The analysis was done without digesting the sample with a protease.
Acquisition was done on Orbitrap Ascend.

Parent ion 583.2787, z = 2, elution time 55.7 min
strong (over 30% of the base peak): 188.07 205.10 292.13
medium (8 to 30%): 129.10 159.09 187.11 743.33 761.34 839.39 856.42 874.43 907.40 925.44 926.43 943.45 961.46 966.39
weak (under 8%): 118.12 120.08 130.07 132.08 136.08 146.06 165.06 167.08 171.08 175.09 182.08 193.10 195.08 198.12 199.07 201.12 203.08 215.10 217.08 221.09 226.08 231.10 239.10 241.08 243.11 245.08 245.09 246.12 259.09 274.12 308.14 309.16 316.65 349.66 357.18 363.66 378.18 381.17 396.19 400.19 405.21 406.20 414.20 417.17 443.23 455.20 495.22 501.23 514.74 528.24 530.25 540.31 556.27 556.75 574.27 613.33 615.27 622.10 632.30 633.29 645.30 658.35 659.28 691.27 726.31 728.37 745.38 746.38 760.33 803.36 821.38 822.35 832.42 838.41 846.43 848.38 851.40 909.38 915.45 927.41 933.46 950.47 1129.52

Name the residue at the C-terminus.
W (tryptophan).

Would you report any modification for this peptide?
No, there is none to report.

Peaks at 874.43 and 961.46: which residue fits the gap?
The gap is 87.03, which matches serine (S), residue mass 87.03.

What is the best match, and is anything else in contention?
ESKSSNQLSW
Chance of being right: 0.99

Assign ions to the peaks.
{"292.13": "y(2)", "205.10": "y(1)", "943.45": "b(9)-H2O", "743.33": "b(7)-H2O", "961.46": "b(9)", "874.43": "b(8)", "856.42": "b(8)-H2O", "159.09": "immonium W", "761.34": "b(7)", "274.12": "y(2)-H2O", "615.27": "b(6)-H2O", "414.20": "b(4)-H2O", "308.14": "b(6)-H2O(2+)", "633.29": "b(6)", "201.12": "int LS", "846.43": "a(8)", "574.27": "p-H2O(2+)", "501.23": "b(5)-H2O", "933.46": "a(9)", "821.38": "y(7)", "381.17": "b(7)(2+)", "199.07": "b(2)-H2O", "803.36": "y(7)-H2O", "417.17": "int SSNQ", "243.11": "int NQ", "217.08": "b(2)", "405.21": "y(3)", "443.23": "int SNQL"}

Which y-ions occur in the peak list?
y1, y2, y3 and y7.